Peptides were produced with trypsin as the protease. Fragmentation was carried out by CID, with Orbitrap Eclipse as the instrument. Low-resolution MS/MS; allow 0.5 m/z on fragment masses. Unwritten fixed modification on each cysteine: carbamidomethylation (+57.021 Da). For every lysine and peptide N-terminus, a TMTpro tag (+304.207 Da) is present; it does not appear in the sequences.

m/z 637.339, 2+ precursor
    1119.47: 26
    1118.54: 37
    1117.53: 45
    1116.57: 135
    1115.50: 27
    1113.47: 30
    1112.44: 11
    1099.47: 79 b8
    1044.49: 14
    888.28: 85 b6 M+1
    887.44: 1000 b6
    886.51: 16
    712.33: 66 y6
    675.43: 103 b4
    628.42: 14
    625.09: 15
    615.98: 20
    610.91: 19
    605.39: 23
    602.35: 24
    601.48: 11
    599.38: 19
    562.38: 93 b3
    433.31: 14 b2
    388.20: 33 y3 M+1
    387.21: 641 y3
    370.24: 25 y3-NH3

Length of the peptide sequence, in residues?
Number of residues: 9.

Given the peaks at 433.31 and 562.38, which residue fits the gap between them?
The peaks are 129.07 apart, matching glutamate (E) with residue mass 129.04.

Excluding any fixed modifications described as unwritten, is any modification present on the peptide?
No.

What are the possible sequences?
1) GAELPDPDR (near certain)